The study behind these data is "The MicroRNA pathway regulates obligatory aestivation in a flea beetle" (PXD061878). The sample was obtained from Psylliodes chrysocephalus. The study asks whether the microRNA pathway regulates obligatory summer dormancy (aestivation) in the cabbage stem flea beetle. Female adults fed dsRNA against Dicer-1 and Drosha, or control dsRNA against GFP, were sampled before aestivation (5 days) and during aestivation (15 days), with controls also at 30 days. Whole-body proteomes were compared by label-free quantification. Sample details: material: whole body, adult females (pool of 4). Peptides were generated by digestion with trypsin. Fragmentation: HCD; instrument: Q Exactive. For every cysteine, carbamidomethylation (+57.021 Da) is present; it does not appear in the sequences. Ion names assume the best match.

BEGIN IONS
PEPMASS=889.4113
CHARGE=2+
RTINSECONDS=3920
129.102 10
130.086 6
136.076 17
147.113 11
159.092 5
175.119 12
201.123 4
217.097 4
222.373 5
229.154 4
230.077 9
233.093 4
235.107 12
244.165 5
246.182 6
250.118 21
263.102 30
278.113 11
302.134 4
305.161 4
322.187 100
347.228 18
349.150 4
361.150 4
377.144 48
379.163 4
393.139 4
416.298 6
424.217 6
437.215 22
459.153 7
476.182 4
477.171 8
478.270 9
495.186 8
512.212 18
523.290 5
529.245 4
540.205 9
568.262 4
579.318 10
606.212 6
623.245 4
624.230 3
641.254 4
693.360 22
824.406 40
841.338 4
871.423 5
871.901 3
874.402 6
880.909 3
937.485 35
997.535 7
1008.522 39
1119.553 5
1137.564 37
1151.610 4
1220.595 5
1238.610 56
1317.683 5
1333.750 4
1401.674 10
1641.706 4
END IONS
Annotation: y1 +K at 147.113, y2 +V at 246.182, y3 +T at 347.228, y4 +M at 478.270, y5 +T at 579.318, y6 +N at 693.360, y7 +M at 824.406, y8 +L at 937.485, y9 +A at 1008.522, y10 +E at 1137.564, y11 +T at 1238.610, y12 +Y at 1401.674, b2 +FD at 263.102, b3 +N at 377.144, b4 +Y at 540.205, b5 +T at 641.254, b7 +EA at 841.338, y1-H2O at 129.102, y1-NH3 at 130.086, y2-NH3 at 229.154, y10-H2O at 1119.553, y11-H2O at 1220.595, b5-H2O at 623.245, b5-NH3 at 624.230, a2 at 235.107, a3 at 349.150, a4 at 512.212, int. TV at 201.123, int. DN at 230.077, int. TM at 233.093, int. NY-CO at 250.118, int. NY at 278.113, int. TEA at 302.134, int. NYT-H2O at 361.150, int. NYT at 379.163, int. DNY at 393.139, Y immonium at 136.076
Top candidate: FDNYTEALMNTMTVK [confident, 99%]
Calculated monoisotopic mass: 1776.8063 Da
Error: +1.0 ppm
Explained intensity: 68%
Bond coverage: 13 of 14
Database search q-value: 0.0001
Protein: Enoyl-[acyl-carrier-protein] reductase, mitochondrial (PSYICH_LOCUS9753, A0A9P0CZT5)
Precursor neutral mass: 1776.808 Da